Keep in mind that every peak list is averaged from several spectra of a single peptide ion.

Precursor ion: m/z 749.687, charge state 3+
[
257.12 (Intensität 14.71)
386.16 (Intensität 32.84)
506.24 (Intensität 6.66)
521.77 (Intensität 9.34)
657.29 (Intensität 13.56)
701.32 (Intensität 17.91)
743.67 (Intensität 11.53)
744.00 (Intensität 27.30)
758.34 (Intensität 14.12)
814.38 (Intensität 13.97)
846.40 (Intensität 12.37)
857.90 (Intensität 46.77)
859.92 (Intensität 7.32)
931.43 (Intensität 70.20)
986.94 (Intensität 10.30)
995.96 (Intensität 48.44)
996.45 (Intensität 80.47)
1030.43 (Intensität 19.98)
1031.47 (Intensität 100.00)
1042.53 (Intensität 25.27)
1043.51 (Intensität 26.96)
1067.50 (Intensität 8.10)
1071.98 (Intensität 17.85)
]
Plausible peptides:
* NAAEFSIDGHYPVQELWDR: 90%
Modifications: none | Formula: C101H143N27O32 | Calculated mass: 2246.0392 Da | Intensity explained: 86% | Order not shown by the fragments: N1-A2, I7-Y11, P12-V13, Q14-R19
Fragment matches:
mz,ion
257.12,b3
386.16,b4
521.77,y8(2+)
701.32,b13(2+)
743.67,precursor-H2O(3+)
744.00,precursor-NH3(3+)
814.38,y13(2+)
846.40,y6
857.90,y14(2+)
931.43,y15(2+)
986.94,y16-H2O(2+)
995.96,y16(2+)
996.45,y16(2+) M+1
1031.47,y17(2+)
1042.53,y8
1043.51,y8 M+1

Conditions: Taxonomy: Zea mays. The experiment used CID for fragmentation.